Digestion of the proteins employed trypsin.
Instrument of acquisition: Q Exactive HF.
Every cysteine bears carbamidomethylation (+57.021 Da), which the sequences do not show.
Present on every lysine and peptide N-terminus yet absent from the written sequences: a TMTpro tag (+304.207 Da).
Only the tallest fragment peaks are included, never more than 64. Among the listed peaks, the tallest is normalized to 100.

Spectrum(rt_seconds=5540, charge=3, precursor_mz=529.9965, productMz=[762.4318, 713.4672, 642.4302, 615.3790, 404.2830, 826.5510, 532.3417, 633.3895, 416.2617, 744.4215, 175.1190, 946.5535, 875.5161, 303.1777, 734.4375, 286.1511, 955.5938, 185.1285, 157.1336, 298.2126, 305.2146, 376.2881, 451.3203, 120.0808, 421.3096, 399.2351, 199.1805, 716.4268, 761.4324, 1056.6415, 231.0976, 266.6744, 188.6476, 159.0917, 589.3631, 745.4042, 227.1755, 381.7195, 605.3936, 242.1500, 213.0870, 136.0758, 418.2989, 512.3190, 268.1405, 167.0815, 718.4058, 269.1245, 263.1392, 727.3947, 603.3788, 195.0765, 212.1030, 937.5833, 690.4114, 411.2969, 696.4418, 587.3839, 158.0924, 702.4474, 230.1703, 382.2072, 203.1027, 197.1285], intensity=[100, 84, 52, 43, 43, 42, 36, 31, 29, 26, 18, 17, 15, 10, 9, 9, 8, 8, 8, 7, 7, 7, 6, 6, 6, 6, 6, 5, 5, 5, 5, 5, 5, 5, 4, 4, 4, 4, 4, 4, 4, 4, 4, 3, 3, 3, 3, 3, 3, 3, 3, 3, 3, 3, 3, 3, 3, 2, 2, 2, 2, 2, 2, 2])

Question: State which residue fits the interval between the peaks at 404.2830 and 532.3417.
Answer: Gap 128.0587: glutamine (Q), residue mass 128.0586.

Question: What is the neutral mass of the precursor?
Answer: 1586.968 Da, found by subtracting 1.00728 from the m/z and multiplying the difference by 3.

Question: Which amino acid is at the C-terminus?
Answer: Arginine, i.e. R.

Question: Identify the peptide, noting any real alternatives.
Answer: VQTEIALLLQR (99%)

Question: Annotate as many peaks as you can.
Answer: int. IA-CO = 157.13; y1-NH3+ = 158.09; y1+ = 175.12; int. IA = 185.13; int. LL-CO = 199.18; int. TE-CO = 203.10; int. TE-H2O = 213.09; int. LL = 227.18; int. TE = 231.10; int. LQ = 242.15; y2-NH3+ = 286.15; int. IAL = 298.21; y2+ = 303.18; tag ion = 305.21; a1+ = 376.29; y3-NH3+ = 399.24; b1+ = 404.28; int. IALL = 411.30; y3+ = 416.26; y4-NH3+ = 512.32; b2+ = 532.34; a3+ = 605.39; b3-H2O+ = 615.38; b3+ = 633.39; y5+ = 642.43; y6-NH3+ = 696.44; y6+ = 713.47; a4+ = 734.44; b4-H2O+ = 744.42; b4-NH3+ = 745.40; b4+ = 762.43; y7+ = 826.55; b5+ = 875.52; y8-H2O+ = 937.58; b6+ = 946.55; y8+ = 955.59; y9+ = 1056.64

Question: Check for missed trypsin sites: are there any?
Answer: Zero.

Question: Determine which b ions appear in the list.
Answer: b1, b2, b3, b4, b5 and b6.

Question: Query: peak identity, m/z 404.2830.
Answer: What appears at m/z 404.2830 is b1+, namely the first residue (V), charge 1+.